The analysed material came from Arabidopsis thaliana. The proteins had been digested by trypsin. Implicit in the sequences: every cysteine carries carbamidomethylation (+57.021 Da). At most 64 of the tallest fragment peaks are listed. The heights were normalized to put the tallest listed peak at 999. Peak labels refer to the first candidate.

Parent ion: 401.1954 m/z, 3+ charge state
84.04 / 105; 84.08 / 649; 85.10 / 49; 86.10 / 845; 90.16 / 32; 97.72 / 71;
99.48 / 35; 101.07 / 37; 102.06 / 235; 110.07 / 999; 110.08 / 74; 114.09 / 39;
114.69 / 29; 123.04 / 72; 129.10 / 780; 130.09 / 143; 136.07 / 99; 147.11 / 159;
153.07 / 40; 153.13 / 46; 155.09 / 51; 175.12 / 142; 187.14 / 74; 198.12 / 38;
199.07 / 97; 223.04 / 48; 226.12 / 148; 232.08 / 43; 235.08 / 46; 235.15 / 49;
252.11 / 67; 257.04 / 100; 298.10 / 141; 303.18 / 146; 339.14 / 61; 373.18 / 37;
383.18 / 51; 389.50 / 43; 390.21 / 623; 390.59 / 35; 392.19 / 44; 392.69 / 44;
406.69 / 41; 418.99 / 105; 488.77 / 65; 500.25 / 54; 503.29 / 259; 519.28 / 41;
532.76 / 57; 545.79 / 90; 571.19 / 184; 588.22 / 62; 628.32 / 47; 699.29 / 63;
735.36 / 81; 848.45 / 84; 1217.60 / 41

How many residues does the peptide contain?
It contains 11 residues.

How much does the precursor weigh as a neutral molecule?
The value is 1200.564 Da, the product of (m/z − 1.00728) and 3.

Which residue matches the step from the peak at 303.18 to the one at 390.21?
Between the peaks lies a gap of 87.03, matching serine (S), for which the residue mass is 87.03.

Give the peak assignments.
110.07 immonium H; 86.10 immonium L/I; 84.08 immonium K-NH3; 390.21 y4; 503.29 y5; 571.19 b5; 303.18 y3; 175.12 y1; 298.10 b2; 699.29 b6; 532.76 y10^2+; 232.08 int CA; 406.69 b7^2+; 373.18 y4-NH3

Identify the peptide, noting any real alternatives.
HCASDKLSGAR
Posterior probability: 99%
Runners-up: none found

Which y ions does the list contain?
y1, y3, y4, y5 and y10.

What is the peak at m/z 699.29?
m/z 699.29 is assigned as b6, that is, the first 6 residues (HCASDK), charge 1+.

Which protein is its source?
L-arabinokinase (ARA1, O23461), residues 426 to 436; the same sequence is also encoded elsewhere (other genes: 3).

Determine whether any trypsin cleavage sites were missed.
missed=1; after K6.